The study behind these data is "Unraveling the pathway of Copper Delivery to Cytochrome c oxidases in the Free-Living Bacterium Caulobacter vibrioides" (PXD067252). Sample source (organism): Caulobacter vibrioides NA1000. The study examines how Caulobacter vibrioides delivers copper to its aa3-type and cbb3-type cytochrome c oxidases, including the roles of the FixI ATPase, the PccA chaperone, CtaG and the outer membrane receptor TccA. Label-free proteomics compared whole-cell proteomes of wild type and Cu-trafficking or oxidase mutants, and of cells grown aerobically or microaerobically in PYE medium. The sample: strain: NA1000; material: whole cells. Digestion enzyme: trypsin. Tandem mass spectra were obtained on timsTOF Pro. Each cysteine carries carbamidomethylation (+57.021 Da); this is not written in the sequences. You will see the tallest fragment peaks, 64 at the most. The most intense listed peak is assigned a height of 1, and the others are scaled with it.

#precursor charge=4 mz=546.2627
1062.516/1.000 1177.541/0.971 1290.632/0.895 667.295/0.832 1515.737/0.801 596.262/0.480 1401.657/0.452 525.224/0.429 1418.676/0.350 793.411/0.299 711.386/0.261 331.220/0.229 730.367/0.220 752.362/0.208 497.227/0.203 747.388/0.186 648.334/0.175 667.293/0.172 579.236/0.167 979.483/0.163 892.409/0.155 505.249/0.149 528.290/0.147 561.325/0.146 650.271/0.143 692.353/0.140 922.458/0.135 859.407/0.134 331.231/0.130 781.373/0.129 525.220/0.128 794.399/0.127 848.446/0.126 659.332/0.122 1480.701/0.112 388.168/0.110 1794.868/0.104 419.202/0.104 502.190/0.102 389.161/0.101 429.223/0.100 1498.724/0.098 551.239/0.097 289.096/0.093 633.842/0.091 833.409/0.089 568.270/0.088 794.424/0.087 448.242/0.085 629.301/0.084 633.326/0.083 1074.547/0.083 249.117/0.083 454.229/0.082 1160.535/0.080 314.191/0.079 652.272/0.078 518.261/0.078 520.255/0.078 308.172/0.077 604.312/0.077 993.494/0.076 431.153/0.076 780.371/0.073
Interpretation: CQVHAAPQIDWEAMVDRR 99%
Molecular formula: C92H144N30O28S2 | Intensity explained: 68% | Backbone bonds with an ion: 11 of 17 | Protein: 3-oxoacyl-[acyl-carrier-protein] synthase 1 (CCNA_03835, A0A0H3CCM3) | Residues: 46-63 | Measured neutral mass: 2181.022 Da | Order not shown by the fragments: C1-Q2, W11-E12, A13-D16
What each peak is: b2 289.096, internal VHA 308.172, y2-17 314.191, y2 331.220, b3 388.168, y3-17 429.223, internal DWE 431.153, internal PQID 454.229, a4 497.227, internal DWEA 502.190, b4 525.224, y4-17 528.290, a5 568.270, b5-17 579.236, b5 596.262, b6-17 650.271, y5-17 659.332, b6 667.295, y6-17 730.367, y6 747.388, y7-17 859.407, b8 892.409, y8 1062.516, y9 1177.541, y10 1290.632, y11-17 1401.657, y11 1418.676, y12-17 1498.724, y12 1515.737, y15 1794.868